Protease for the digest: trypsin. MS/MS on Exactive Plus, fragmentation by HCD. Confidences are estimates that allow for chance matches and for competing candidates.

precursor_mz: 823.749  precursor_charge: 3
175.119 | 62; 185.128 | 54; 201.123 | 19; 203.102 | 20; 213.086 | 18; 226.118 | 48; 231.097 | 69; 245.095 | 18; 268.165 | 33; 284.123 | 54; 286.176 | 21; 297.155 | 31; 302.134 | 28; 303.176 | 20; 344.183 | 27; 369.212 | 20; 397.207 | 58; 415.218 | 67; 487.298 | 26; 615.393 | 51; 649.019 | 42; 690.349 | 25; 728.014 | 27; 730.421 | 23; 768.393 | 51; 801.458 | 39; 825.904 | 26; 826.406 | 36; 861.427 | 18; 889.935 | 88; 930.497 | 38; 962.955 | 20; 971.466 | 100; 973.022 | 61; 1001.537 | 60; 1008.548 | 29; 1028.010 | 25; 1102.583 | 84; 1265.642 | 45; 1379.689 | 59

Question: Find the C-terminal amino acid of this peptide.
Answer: R (arginine).

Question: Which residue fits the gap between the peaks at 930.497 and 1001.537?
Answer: The separation is 71.040, consistent with alanine (A) at residue mass 71.037.

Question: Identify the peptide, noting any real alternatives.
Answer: IATEIYGADGVNYTAEADKAIQR - 99%

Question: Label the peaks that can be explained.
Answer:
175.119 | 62 [y1]; 185.128 | 54 [b2]; 201.123 | 19 [?]; 203.102 | 20 [int. TE-CO]; 213.086 | 18 [int. TE-H2O]; 226.118 | 48 [?]; 231.097 | 69 [int. TE]; 245.095 | 18 [?]; 268.165 | 33 [b3-H2O]; 284.123 | 54 [int. ATE-H2O]; 286.176 | 21 [b3]; 297.155 | 31 [?]; 302.134 | 28 [int. ATE]; 303.176 | 20 [y2]; 344.183 | 27 [int. TEI]; 369.212 | 20 [?]; 397.207 | 58 [b4-H2O]; 415.218 | 67 [b4]; 487.298 | 26 [y4]; 615.393 | 51 [y5]; 649.019 | 42 [?]; 690.349 | 25 [y12++]; 728.014 | 27 [?]; 730.421 | 23 [y6]; 768.393 | 51 [y14++]; 801.458 | 39 [y7]; 825.904 | 26 [y15++]; 826.406 | 36 [y15++ M+1]; 861.427 | 18 [y16++]; 889.935 | 88 [y17++]; 930.497 | 38 [y8]; 962.955 | 20 [y18-NH3++]; 971.466 | 100 [y18++]; 973.022 | 61 [?]; 1001.537 | 60 [y9]; 1008.548 | 29 [?]; 1028.010 | 25 [y19++]; 1102.583 | 84 [y10]; 1265.642 | 45 [y11]; 1379.689 | 59 [y12]

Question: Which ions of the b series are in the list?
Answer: b2, b3 and b4.